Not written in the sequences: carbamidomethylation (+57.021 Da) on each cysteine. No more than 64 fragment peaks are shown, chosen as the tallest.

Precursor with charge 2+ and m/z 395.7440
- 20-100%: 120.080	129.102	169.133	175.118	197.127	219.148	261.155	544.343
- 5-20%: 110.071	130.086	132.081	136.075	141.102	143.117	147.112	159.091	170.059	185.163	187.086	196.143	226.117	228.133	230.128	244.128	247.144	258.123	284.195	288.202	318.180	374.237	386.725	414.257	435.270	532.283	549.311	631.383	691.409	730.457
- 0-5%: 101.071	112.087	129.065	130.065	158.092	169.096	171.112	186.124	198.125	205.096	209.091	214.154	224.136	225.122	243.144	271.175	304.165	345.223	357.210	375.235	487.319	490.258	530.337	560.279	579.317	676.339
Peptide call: VFGILNK (confident, 99%)
Modifications: none; Calculated monoisotopic mass: 789.4749 Da; Precursor error: -1.8 ppm; Intensity explained: 51%; Backbone bonds with an ion: 6 of 6; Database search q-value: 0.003; Precursor neutral mass: 789.473 Da
Marked peaks:
imm. F: 120.080
a2: 219.148
y2: 261.155
y5: 544.343
y1-H2O: 129.102
y1: 147.112
y3: 374.237
FGI internal: 318.180
y6: 691.409
y2-NH3: 244.128
y1-NH3: 130.086
LN internal: 228.133
GI-CO internal: 143.117
GIL internal: 284.195
b2: 247.144
FG internal: 205.096
GI internal: 171.112
y2-H2O: 243.144
b5: 530.337
y3-NH3: 357.210
b3: 304.165
y4: 487.319

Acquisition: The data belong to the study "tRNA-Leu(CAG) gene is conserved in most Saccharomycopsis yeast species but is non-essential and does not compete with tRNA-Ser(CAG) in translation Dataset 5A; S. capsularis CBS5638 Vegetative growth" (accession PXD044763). The sample material stems from Saccharomycopsis capsularis. Recorded for this sample: strain: CBS5638; material: cells; time: 3 days (vegetative growth); medium: YPD agar. Protein digestion was performed with trypsin. MS2 spectra: HCD, acquired on Q Exactive.